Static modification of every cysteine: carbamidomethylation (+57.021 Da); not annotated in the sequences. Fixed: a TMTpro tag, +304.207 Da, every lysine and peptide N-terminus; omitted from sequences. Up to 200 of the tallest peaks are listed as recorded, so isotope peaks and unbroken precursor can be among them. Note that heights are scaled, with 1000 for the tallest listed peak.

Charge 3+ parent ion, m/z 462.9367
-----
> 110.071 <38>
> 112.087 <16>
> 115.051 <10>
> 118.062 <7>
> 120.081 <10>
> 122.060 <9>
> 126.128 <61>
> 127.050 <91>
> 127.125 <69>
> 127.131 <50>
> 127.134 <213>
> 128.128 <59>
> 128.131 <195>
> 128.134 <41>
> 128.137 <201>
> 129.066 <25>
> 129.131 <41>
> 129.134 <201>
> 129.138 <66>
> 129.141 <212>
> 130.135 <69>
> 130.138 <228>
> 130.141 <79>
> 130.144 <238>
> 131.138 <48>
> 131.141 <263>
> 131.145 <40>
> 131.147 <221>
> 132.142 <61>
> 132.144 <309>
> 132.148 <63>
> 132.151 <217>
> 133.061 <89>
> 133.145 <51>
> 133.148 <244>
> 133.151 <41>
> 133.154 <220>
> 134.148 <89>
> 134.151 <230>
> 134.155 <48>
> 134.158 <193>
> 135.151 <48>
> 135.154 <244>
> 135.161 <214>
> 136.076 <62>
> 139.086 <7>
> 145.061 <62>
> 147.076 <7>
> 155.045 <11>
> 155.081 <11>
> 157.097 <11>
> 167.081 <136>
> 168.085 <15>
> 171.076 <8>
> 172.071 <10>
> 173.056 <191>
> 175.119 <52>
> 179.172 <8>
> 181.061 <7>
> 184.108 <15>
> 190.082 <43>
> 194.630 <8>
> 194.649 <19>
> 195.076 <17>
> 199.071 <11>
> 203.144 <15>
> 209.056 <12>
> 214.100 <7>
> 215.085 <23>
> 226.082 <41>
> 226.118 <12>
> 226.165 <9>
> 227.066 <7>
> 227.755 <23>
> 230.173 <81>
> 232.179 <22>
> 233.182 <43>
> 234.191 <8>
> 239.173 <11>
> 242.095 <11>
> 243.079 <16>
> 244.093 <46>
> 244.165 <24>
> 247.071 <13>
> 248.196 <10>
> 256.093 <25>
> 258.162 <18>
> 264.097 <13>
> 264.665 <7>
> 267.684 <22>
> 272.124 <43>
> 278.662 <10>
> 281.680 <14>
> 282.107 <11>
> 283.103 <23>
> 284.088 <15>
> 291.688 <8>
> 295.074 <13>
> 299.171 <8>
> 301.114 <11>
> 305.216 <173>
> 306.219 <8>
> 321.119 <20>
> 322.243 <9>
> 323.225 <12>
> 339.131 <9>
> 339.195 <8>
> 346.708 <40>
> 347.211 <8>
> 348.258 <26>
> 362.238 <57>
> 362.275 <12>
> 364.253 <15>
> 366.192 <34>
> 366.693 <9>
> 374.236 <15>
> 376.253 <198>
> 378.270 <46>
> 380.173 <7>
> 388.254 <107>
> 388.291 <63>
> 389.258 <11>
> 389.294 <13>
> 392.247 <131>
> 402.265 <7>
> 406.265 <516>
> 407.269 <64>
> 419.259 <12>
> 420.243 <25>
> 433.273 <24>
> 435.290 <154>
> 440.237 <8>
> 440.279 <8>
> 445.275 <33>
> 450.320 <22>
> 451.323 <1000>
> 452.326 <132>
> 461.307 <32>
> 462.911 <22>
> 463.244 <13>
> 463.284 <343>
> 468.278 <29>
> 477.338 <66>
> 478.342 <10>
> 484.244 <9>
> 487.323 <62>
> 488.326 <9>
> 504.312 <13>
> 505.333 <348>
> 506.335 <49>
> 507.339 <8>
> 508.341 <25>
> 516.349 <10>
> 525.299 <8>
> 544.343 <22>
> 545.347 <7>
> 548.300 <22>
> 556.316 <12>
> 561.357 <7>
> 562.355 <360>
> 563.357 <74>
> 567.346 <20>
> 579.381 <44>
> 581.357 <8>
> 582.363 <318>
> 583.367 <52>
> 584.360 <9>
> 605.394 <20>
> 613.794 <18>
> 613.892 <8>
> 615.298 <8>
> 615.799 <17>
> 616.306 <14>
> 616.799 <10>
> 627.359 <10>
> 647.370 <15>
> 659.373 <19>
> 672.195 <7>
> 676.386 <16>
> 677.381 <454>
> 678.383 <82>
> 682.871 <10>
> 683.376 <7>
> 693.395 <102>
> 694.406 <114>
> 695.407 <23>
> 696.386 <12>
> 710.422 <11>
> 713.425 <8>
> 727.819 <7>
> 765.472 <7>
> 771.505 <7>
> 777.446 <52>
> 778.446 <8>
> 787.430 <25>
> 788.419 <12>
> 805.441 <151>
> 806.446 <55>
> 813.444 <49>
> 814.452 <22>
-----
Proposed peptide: TVGDQMK [99%]
Molecular formula: C47[13C]14H105N11[15N]4O18S | Calculated mass: 1385.7834 Da | Mass error: +3.5 ppm | Matched intensity: 74% | Bonds covered: 6 of 6 | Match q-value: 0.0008 | Protein's organism: Homo sapiens | Order not fixed by the main ion series: none
Peak labels:
y1 451.32
y1²⁺ 226.17
y2 582.36
y2²⁺ 291.69
y3 710.42
b1 406.27
b2 505.33
b3 562.36
b4 677.38
b5 805.44
y3-NH3 693.40
b2-H2O 487.32
b3-H2O 544.34
b4-H2O 659.37
b5-H2O 787.43
b5-NH3 788.42
a1 378.27
a2 477.34
a5 777.45
int. GD-CO 145.06
int. VG 157.10
int. GD 173.06
int. DQ 244.09
int. VGD 272.12
int. GDQ 301.11
whole tag 305.22
reporter 126.13
reporter 127.13
reporter 127.13
reporter 127.13
reporter 128.13
reporter 128.13
reporter 128.13
reporter 128.14
reporter 129.13
reporter 129.13
reporter 129.14
reporter 129.14
reporter 130.14
reporter 130.14
reporter 130.14
reporter 130.14
reporter 131.14
reporter 131.14
reporter 131.15
reporter 131.15
reporter 132.14
reporter 132.14
reporter 132.15
reporter 132.15
reporter 133.15
reporter 133.15
reporter 133.15
reporter 133.15
reporter 134.15
reporter 134.15
reporter 134.16
reporter 134.16
reporter 135.15
reporter 135.15
reporter 135.16
whole tag iso1 306.22
b1 iso1 407.27
y1 iso1 452.33
a2 iso1 478.34
b2-H2O iso1 488.33
b2 iso1 506.34
b2 iso2 507.34
b3-H2O iso1 545.35
b3 iso1 563.36
y2 iso1 583.37
b4 iso1 678.38
a5 iso1 778.45
b5 iso1 806.45

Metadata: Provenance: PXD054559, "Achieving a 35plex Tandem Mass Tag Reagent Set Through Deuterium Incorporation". The origin of the sample is Homo sapiens. Sample details: material: cells. Digested with trypsin. Dissociation method: HCD.